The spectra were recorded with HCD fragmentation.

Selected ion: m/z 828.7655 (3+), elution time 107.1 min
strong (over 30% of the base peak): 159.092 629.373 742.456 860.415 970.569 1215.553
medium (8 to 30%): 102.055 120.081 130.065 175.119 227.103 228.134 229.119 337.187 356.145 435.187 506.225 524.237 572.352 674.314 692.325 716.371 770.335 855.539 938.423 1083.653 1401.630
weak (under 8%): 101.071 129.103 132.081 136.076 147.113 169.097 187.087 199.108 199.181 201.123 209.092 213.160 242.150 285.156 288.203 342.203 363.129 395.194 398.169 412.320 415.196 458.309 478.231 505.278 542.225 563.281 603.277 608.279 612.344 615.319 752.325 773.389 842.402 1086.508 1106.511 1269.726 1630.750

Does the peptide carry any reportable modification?
Nope.

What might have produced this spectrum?
EPEPAPAPAPEEWLDILGNGLLR - 0.99

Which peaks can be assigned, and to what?
102.06 a(1); 159.09 immonium W; 169.10 int PA; 175.12 y(1); 199.11 a(2); 201.12 int LD-CO; 209.09 b(2)-H2O; 227.10 b(2); 229.12 int LD; 285.16 int LGN; 288.20 y(2); 337.19 int PAPA; 342.20 int LDI; 356.15 b(3); 395.19 int PEPA; 415.20 int WLD; 435.19 b(4)-H2O; 458.31 y(4); 505.28 int PAPAPA; 506.23 b(5)-H2O; 524.24 b(5); 542.23 int PEEW; 563.28 int PEPAPA; 572.35 y(5); 603.28 b(6)-H2O; 612.34 y(6)-NH3; 629.37 y(6); 674.31 b(7)-H2O; 692.33 b(7); 742.46 y(7); 770.34 int PEEWLD; 842.40 b(9)-H2O; 855.54 y(8); 860.42 b(9); 970.57 y(9); 1083.65 y(10); 1086.51 b(11); 1215.55 b(12); 1269.73 y(11); 1401.63 b(13)

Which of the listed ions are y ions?
y1, y2, y4, y5, y6, y7, y8, y9, y10 and y11.